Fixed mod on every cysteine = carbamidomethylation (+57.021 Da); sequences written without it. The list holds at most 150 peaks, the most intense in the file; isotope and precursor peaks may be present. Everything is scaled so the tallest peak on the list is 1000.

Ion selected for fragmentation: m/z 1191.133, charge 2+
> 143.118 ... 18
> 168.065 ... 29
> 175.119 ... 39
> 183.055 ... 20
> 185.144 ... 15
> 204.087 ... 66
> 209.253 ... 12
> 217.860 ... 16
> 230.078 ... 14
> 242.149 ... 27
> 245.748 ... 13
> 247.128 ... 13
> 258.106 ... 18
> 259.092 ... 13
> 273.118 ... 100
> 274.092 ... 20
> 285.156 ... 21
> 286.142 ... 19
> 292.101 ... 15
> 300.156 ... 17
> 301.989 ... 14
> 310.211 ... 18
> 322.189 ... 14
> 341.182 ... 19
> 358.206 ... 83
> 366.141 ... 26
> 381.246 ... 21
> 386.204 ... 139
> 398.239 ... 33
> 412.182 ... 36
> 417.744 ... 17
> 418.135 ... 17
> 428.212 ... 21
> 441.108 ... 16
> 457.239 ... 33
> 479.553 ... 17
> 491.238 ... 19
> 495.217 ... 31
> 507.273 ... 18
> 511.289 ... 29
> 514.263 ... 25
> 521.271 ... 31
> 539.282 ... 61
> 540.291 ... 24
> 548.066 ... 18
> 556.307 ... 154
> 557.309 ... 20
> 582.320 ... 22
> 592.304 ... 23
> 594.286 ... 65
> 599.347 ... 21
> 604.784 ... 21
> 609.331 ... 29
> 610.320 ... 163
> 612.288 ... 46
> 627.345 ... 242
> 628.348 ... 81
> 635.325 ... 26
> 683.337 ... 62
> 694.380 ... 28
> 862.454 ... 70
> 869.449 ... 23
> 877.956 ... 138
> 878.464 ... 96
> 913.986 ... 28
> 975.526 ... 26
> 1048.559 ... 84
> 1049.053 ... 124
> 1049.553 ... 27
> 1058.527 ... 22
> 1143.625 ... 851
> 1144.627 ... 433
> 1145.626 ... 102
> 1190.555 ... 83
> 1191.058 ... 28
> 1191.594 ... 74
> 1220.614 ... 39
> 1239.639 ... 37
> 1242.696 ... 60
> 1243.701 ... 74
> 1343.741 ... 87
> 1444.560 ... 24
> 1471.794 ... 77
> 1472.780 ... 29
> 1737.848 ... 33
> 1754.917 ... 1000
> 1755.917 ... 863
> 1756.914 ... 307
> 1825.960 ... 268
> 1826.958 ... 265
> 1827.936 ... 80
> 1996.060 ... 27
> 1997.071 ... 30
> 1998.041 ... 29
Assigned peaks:
| m/z | ion |
|---|---|
| 175.119 | y(1) |
| 322.189 | y(2) |
| 507.273 | y(4) |
| 635.325 | y(5) |
| 862.454 | y(7) |
| 975.526 | y(8) |
| 1143.625 | y(10) |
| 1242.696 | y(11) |
| 1343.741 | y(12) |
| 1471.794 | y(13) |
| 1754.917 | y(16) |
| 877.956 | y(16) 2+ |
| 1825.960 | y(17) |
| 428.212 | b(4) |
| 556.307 | b(5) |
| 627.345 | b(6) |
| 869.449 | y(16)-NH3 2+ |
| 539.282 | b(5)-NH3 |
| 609.331 | b(6)-H2O |
| 610.320 | b(6)-NH3 |
| 1220.614 | b(12)-H2O |
| 599.347 | a(6) |
| 242.149 | internal LQ |
| 258.106 | internal EQ |
| 381.246 | internal VPAL |
| 412.182 | internal PGEQ |
| 557.309 | b(5) 13C |
| 628.348 | b(6) 13C |
| 878.464 | y(16) 2+ 13C |
| 1144.627 | y(10) 13C |
| 1145.626 | y(10) 13C2 |
| 1243.701 | y(11) 13C |
| 1755.917 | y(16) 13C |
| 1756.914 | y(16) 13C2 |
| 1826.958 | y(17) 13C |
Matches:
- [Acetyl]-ASNIKAPGEQTVPALNLQNAFR, probability 0.55
- ASNIK[Acetyl]APGEQTVPALNLQNAFR, probability 0.45
Source protein: FACT complex subunit SPT16 (SUPT16H, Q9Y5B9) | Measured neutral mass: 2380.251 Da

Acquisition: Organism: Homo sapiens. The sample: run type: fraction series; strain: Jurkat; material: cell lysate; extract: ubiquitinated peptides (COFRADIC enrichment); method: Q Exactive. The digest was prepared with trypsin. The spectra were recorded with HCD fragmentation.